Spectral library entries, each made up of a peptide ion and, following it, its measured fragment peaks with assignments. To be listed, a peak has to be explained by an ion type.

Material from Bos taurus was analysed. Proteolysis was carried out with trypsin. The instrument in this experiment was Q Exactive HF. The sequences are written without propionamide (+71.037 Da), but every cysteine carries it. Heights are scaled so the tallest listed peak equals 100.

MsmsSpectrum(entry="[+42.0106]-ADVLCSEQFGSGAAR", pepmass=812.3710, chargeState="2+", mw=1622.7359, msms=[
    (120.081, 26, "Imm-F"),
    (175.119, 33, "y1"),
    (246.156, 27, "y2"),
    (300.156, 49, "a3"),
    (328.149, 100, "b3"),
    (441.233, 33, "b4"),
    (665.340, 17, "y7"),
    (793.402, 23, "y8"),
    (1009.469, 42, "y10"),
    (1183.514, 68, "y11"),
    (1296.616, 29, "y12")
])
ID confidence: probable

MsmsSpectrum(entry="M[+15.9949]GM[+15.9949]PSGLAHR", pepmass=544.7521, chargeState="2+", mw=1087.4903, msms=[
    (86.097, 8, "Imm-L/I"),
    (110.071, 3, "Imm-H"),
    (112.087, 5, "Imm-R-NH3"),
    (120.048, 6, "a1"),
    (129.113, 2, "Imm-R"),
    (141.066, 2, "b2-CH4SO"),
    (158.092, 3, "y1-NH3"),
    (175.119, 34, "y1"),
    (177.068, 4, "a2"),
    (205.064, 26, "b2"),
    (288.101, 37, "b3-CH4SO"),
    (312.176, 6, "y2"),
    (334.090, 3, "b3-H2O"),
    (352.099, 40, "b3"),
    (369.206, 9, "y7++"),
    (383.214, 7, "y3"),
    (410.723, 6, "y8-CH4SO++"),
    (442.721, 7, "y8++"),
    (512.754, 23, "p-CH4SO++"),
    (553.319, 6, "y5"),
    (640.351, 6, "y6"),
    (719.395, 3, "y7-H2O"),
    (720.378, 4, "y7-NH3"),
    (737.405, 100, "y7")
])
ID confidence: secure

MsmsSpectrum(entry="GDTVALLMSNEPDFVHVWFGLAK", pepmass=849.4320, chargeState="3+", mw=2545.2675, msms=[
    (201.123, 59, "y2-NH3"),
    (218.149, 71, "y2"),
    (254.150, 22, "internal-TVA-H2O"),
    (256.092, 36, "b3-H2O"),
    (272.160, 25, "internal-TVA"),
    (274.105, 56, "b3"),
    (284.196, 28, "internal-VAL"),
    (355.161, 46, "b4-H2O"),
    (373.170, 23, "b4"),
    (535.328, 28, "y5"),
    (539.281, 26, "b6-H2O"),
    (557.298, 27, "b6"),
    (708.372, 86, "y12++"),
    (721.405, 35, "y6"),
    (763.878, 21, "y13-H2O++"),
    (820.468, 27, "y7"),
    (873.428, 44, "y15++"),
    (938.938, 42, "y16++"),
    (957.529, 56, "y8"),
    (995.489, 35, "y17++"),
    (1415.745, 100, "y12")
])
ID confidence: secure

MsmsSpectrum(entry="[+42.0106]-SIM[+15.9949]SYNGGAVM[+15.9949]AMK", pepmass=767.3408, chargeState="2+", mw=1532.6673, msms=[
    (129.102, 33, "y1-H2O"),
    (136.076, 30, "Imm-Y"),
    (147.113, 39, "y1"),
    (217.064, 33, "internal-M[+15.9949]S-H2O"),
    (225.122, 100, "b2-H2O"),
    (235.074, 31, "internal-M[+15.9949]S"),
    (243.134, 67, "b2"),
    (261.126, 35, "y2-NH3"),
    (278.153, 33, "y2"),
    (390.169, 37, "b3"),
    (459.188, 32, "b4-H2O"),
    (496.225, 40, "y4"),
    (780.374, 35, "y8"),
    (894.418, 79, "y9"),
    (1057.468, 23, "y10"),
    (1080.510, 50, "y11-CH4SO")
])
ID confidence: probable

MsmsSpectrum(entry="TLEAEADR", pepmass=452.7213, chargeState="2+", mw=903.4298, msms=[
    (74.061, 10, "a1"),
    (84.045, 7, "Imm-E-H2O"),
    (86.097, 44, "Imm-L/I"),
    (102.055, 6, "Imm-E"),
    (175.119, 16, "y1"),
    (187.144, 100, "a2"),
    (215.139, 34, "b2"),
    (361.182, 6, "y3"),
    (443.718, 5, "p-H2O++"),
    (490.226, 5, "y4"),
    (561.260, 22, "y5"),
    (690.303, 34, "y6")
])
ID confidence: secure